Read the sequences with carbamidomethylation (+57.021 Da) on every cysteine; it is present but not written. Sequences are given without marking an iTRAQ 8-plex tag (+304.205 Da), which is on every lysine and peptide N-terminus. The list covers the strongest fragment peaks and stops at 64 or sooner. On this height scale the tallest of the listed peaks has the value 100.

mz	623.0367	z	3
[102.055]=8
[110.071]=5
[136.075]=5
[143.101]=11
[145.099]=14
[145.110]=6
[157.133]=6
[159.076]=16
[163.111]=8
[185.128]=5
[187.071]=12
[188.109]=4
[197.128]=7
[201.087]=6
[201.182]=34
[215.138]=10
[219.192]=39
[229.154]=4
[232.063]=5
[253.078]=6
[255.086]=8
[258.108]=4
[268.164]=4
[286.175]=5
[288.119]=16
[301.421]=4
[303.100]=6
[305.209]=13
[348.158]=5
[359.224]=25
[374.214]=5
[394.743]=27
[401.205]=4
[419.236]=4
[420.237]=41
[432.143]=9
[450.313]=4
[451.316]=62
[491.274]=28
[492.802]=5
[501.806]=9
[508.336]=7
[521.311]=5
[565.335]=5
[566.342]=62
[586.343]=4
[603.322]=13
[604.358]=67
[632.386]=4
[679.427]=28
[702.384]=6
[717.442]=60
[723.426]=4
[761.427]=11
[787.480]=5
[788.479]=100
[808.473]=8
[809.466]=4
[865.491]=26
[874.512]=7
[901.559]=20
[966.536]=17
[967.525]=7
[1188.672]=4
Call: N(deam)AILAITGELDK, probability 99%
Modifications: deamidation on N1 | Molecular formula: C69[13C]14H143N19[15N]2O26 | Error: -2.2 ppm
Interpreted peaks:
[102.055]=8 <immonium E>
[110.071]=5 <?>
[136.075]=5 <?>
[143.101]=11 <?>
[145.099]=14 <?>
[145.110]=6 <?>
[157.133]=6 <internal AI-CO>
[159.076]=16 <internal TG>
[163.111]=8 <?>
[185.128]=5 <internal AI>
[187.071]=12 <internal GE>
[188.109]=4 <?>
[197.128]=7 <internal IT-H2O>
[201.087]=6 <?>
[201.182]=34 <?>
[215.138]=10 <internal IT>
[219.192]=39 <?>
[229.154]=4 <?>
[232.063]=5 <?>
[253.078]=6 <?>
[255.086]=8 <?>
[258.108]=4 <?>
[268.164]=4 <internal AIT-H2O>
[286.175]=5 <internal AIT>
[288.119]=16 <internal TGE>
[301.421]=4 <?>
[303.100]=6 <?>
[305.209]=13 <tag ion>
[348.158]=5 <?>
[359.224]=25 <?>
[374.214]=5 <?>
[394.743]=27 <?>
[401.205]=4 <?>
[419.236]=4 <?>
[420.237]=41 <b1>
[432.143]=9 <?>
[450.313]=4 <?>
[451.316]=62 <y1>
[491.274]=28 <b2>
[492.802]=5 <?>
[501.806]=9 <?>
[508.336]=7 <?>
[521.311]=5 <?>
[565.335]=5 <?>
[566.342]=62 <y2>
[586.343]=4 <b3-H2O>
[603.322]=13 <?>
[604.358]=67 <b3>
[632.386]=4 <?>
[679.427]=28 <y3>
[702.384]=6 <?>
[717.442]=60 <b4>
[723.426]=4 <?>
[761.427]=11 <?>
[787.480]=5 <?>
[788.479]=100 <b5>
[808.473]=8 <y4>
[809.466]=4 <?>
[865.491]=26 <y5>
[874.512]=7 <?>
[901.559]=20 <b6>
[966.536]=17 <y6>
[967.525]=7 <?>
[1188.672]=4 <b9>

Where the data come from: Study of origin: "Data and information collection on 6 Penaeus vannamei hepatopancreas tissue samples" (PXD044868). Taxon: Penaeus vannamei. Recorded for this sample: material: hepatopancreas; treatment: white spot syndrome virus infection; time: 12 h post infection. The peptides result from digestion with trypsin. These spectra were measured on Q Exactive HF.